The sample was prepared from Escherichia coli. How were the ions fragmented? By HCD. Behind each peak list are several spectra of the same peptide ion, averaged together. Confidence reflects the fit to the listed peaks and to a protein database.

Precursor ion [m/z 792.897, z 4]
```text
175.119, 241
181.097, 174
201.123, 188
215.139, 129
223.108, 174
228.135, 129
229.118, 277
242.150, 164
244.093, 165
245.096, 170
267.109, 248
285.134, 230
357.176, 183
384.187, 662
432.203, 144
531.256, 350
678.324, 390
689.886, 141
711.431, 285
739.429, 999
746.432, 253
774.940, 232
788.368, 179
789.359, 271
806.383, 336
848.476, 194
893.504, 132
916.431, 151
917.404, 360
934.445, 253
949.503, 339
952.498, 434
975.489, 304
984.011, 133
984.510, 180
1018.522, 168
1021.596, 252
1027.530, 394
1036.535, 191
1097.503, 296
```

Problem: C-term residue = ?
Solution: Valine (V)

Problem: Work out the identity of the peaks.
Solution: 384.187 y3 +HEV, 531.256 y4 +F, 678.324 y5 +F, 806.383 y6 +Q, 934.445 y7 +Q, 1097.503 y8 +Y, 739.429 b6, 893.504 b8 +PG, 1021.596 b9 +K, 689.886 b12^2+ +PM[+15.9949]L, 746.432 b13^2+ +L, 774.940 b14^2+ +G, 848.476 b15^2+ +F, 949.503 b17^2+ +SD, 1036.535 b19^2+ +SS, 229.118 y2-H2O, 789.359 y6-NH3, 916.431 y7-H2O, 175.119 b3-H2O^2+, 984.011 b18-H2O^2+, 984.510 b18-NH3^2+, 1027.530 b19-H2O^2+, 711.431 a6, 245.096 int(PM[+15.9949]), 267.109 int(HE), 285.134 int(FH), 432.203 int(FFH)

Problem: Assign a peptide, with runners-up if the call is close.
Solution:
#1 RPLLC[+57.0215]VPGKPM[+15.9949]LLGFSDSSYQQFFHEV	99%

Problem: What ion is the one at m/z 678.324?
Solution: Peak at m/z 678.324, assigned y5: the last 5 residues (FFHEV), charge 1+.

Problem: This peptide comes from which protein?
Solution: Protein YffB (yffB, P24178), residues 92 to 118.